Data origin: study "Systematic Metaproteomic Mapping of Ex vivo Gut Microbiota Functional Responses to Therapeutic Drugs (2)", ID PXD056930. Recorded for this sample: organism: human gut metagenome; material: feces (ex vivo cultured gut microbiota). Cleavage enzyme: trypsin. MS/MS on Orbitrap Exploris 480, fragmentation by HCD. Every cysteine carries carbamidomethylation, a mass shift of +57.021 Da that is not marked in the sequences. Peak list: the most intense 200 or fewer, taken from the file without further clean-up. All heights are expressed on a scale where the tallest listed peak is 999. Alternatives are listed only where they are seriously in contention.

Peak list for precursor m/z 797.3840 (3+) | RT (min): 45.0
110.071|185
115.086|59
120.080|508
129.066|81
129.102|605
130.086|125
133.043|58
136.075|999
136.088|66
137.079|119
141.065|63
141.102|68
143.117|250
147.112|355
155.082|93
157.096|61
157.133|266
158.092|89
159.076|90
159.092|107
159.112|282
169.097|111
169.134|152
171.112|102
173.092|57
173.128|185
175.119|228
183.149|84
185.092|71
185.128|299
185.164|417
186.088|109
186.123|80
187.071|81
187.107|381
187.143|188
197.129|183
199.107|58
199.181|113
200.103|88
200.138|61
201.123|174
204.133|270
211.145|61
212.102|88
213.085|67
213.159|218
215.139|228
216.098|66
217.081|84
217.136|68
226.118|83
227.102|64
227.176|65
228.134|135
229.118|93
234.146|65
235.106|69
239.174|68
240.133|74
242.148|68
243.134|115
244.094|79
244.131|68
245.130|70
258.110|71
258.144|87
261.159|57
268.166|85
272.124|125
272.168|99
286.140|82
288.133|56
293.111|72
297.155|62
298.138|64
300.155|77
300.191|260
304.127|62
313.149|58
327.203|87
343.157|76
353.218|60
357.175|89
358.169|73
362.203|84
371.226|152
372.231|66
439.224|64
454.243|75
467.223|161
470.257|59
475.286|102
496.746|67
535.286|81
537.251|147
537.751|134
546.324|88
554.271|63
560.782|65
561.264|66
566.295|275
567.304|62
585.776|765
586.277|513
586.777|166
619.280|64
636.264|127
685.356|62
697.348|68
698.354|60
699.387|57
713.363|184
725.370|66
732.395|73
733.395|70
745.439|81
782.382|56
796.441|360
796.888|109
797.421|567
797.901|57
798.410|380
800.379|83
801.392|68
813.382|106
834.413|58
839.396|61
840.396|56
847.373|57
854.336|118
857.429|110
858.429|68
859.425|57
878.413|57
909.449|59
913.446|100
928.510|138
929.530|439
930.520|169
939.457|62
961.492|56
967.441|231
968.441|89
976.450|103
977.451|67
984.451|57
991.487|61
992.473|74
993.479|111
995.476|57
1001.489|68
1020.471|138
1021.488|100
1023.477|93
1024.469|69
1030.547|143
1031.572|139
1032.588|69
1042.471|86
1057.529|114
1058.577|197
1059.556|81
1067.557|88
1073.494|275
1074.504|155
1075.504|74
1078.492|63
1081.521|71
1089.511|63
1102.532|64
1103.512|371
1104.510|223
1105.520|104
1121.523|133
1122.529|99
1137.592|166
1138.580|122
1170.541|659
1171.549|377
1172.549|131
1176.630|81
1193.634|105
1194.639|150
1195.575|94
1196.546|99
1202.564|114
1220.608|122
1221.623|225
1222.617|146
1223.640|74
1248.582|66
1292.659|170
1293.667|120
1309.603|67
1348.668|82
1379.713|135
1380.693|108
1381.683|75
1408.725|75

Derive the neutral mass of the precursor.
(m/z − 1.00728) × 3 = 2389.130 Da.

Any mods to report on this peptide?
No, none to report.

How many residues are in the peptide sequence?
Residues: 21.

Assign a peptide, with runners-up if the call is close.
IDTHVFSGYTVPPYYDSMIGK (99%)

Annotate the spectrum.
147.112 = y1, 204.133 = y2, 159.112 = y3 2+, 535.286 = y5, 813.382 = y7, 976.450 = y8, 1073.494 = y9, 537.251 = y9 2+, 1170.541 = y10, 585.776 = y10 2+, 839.396 = y15 2+, 1081.521 = y19 2+, 229.118 = b2, 467.223 = b4, 566.295 = b5, 713.363 = b6, 800.379 = b7, 857.429 = b8, 1020.471 = b9, 1121.523 = b10, 561.264 = b10 2+, 1220.608 = b11, 129.102 = y1-H2O, 130.086 = y1-NH3, 186.123 = y2-H2O, 187.107 = y2-NH3, 300.191 = y3-NH3, 782.382 = b7-H2O, 1103.512 = b10-H2O, 1202.564 = b11-H2O, 201.123 = a2, 1195.575 = prec 2+, 143.117 = IG-CO internal, 169.134 = VP-CO internal, 171.112 = IG internal, 197.129 = VP internal, 217.081 = DT internal, 217.136 = MI-CO internal, 235.106 = FS internal, 245.130 = MI internal, 636.264 = PPYYD internal, 110.071 = immonium H, 120.080 = immonium F, 136.075 = immonium Y, 137.079 = immonium Y M+1, 537.751 = y9 2+ M+1, 567.304 = b5 M+1, 586.277 = y10 2+ M+1, 586.777 = y10 2+ M+2, 858.429 = b8 M+1, 859.425 = b8 M+2, 977.451 = y8 M+1, 1074.504 = y9 M+1, 1075.504 = y9 M+2, 1104.510 = b10-H2O M+1, 1105.520 = b10-H2O M+2, 1122.529 = b10 M+1, 1171.549 = y10 M+1, 1172.549 = y10 M+2

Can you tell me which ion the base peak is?
Peak m/z 136.075 -> immonium Y: the immonium ion of tyrosine.

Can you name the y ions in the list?
y1, y2, y3, y5, y7, y8, y9, y10, y15 and y19.

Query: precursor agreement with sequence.
Error in ppm: +0.1 (calculated m/z 797.3840).

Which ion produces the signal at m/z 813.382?
The peak at m/z 813.382 comes from y7, that is, the last 7 residues (YDSMIGK), charge 1+.